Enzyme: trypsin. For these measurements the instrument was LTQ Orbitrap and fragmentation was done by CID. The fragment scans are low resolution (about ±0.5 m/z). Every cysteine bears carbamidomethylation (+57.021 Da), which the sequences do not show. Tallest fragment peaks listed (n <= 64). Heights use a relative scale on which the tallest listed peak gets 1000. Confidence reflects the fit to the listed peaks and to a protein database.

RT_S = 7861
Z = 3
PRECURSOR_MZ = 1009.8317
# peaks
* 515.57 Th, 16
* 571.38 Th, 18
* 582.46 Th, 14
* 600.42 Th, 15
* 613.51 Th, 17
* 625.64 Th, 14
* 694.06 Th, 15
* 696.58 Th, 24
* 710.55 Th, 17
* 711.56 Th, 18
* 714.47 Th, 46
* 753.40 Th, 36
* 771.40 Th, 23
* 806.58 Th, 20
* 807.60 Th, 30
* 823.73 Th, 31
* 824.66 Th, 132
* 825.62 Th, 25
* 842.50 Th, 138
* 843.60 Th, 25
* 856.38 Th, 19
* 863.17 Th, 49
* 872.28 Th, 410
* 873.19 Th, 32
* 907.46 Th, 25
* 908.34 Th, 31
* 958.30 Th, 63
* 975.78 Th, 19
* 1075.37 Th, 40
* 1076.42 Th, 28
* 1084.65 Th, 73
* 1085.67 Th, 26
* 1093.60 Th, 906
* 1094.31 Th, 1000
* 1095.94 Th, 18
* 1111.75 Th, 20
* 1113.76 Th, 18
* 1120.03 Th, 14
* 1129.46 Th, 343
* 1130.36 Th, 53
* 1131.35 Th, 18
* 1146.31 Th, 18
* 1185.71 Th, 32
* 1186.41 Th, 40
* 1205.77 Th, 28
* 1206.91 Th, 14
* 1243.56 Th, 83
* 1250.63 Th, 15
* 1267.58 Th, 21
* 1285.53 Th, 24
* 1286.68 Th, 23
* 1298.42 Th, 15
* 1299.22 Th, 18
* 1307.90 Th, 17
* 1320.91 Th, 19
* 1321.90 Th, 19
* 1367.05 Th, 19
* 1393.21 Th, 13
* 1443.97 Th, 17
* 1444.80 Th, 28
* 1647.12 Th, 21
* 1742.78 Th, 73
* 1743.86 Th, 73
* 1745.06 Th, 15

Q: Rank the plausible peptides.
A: LEATQDLAPSSTAPPEVDAFMGVESSHLK
Chance of being right: 99%

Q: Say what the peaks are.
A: y11 at 1205.77; y16 at 1742.78; y16++ at 872.28; y17++ at 907.46; y18++ at 958.30; y21++ at 1093.60; y22++ at 1129.46; y23++ at 1185.71; y24++ at 1243.56; b7 at 771.40; b8 at 842.50; b13 at 1285.53; y16-H2O++ at 863.17; y21-H2O++ at 1084.65; b8-H2O at 824.66; b13-H2O at 1267.58; b8-H2O isotope at 825.62; b8 isotope at 843.60; y11 isotope at 1206.91; b13 isotope at 1286.68; y16 isotope at 1743.86

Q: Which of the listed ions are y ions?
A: y11, y16, y17, y18, y21, y22, y23 and y24.

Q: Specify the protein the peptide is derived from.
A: Microtubule-associated protein (MAP2, F1MEW3), residues 1247 to 1275.

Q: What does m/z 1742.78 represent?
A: The peak at m/z 1742.78 belongs to y16, i.e. the last 16 residues (PPEVDAFMGVESSHLK), charge 1+.

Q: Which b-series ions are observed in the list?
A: b7, b8 and b13.